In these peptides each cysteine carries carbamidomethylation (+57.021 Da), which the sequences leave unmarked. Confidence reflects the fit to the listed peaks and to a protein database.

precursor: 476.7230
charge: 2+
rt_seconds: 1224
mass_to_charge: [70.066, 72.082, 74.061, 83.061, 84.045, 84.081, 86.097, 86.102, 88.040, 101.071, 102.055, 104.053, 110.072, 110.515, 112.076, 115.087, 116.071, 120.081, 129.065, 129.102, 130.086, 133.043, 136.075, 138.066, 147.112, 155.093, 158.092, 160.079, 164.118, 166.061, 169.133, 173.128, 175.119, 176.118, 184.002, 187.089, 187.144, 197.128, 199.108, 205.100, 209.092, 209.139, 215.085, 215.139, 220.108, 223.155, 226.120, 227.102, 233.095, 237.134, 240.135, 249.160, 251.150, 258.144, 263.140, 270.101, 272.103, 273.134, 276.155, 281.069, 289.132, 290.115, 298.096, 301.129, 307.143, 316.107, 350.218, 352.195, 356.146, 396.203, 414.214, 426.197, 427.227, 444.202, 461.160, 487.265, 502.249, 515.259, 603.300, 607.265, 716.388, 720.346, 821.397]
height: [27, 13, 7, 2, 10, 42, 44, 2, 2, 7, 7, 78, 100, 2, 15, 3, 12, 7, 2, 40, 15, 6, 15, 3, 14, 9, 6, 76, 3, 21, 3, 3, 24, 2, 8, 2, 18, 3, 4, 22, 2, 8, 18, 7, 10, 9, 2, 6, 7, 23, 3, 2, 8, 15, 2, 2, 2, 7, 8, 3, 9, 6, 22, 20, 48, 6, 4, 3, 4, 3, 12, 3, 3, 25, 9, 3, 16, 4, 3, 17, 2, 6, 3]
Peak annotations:
- y1 +K, 147.11
- y2 +C, 307.14
- y3 +H, 444.20
- y4 +Y, 607.27
- y5 +L, 720.35
- y6 +T, 821.40
- b2 +MT, 233.10
- y1-H2O, 129.10
- y1-NH3, 130.09
- y2-H2O, 289.13
- y2-NH3, 290.12
- b2-H2O, 215.09
- a2, 205.10
- int. LYH, 414.21
- int. YHC, 461.16
- int. TLYH, 515.26
- imm T, 74.06
- imm K-NH3, 84.08
- imm L/I, 86.10
- imm M, 104.05
- imm H, 110.07
- imm C(cam), 133.04
- imm Y, 136.08
Likeliest peptide: MTLYHCK (very high)
Error: +0.8 ppm | Matched intensity: 52% | Bond coverage: 6 of 6 | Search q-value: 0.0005 | Organism: Homo sapiens

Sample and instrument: In terms of species, the sample is from Homo sapiens. The sample: material: skin, forearm (sun-exposed); extract: cellular fraction (NaCl/CHAPS). Digestion enzyme: trypsin. Acquired on LTQ Orbitrap Velos.